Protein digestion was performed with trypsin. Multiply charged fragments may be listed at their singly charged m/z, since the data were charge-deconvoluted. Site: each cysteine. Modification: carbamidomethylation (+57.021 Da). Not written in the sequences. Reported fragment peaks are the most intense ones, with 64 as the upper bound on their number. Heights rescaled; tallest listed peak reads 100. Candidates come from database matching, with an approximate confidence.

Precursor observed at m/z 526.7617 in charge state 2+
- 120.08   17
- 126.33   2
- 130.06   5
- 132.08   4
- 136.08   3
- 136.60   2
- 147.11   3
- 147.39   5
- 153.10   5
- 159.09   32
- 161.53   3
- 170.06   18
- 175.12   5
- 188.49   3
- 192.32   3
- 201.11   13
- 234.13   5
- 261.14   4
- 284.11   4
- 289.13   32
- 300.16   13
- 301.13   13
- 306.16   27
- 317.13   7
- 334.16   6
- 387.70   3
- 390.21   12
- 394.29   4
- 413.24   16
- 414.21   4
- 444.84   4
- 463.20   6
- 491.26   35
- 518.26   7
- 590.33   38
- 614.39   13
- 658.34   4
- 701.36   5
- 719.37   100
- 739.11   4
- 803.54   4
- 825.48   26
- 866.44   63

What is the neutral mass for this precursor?
Computed: 1051.509 Da. Method: (m/z − 1.00728) × 2.

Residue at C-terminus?
R = arginine.

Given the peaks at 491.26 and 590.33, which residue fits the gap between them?
The two peaks differ by 99.07; this matches valine (V), residue mass 99.07.

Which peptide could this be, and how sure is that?
WFEVTSQR
Match confidence: 99%

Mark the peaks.
  175.12 y1
  390.21 y3
  491.26 y4
  590.33 y5
  719.37 y6
  866.44 y7
  334.16 b2
  463.20 b3
  701.36 y6-H2O
  306.16 a2
  120.08 immonium F
  159.09 immonium W

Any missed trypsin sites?
Zero missed sites.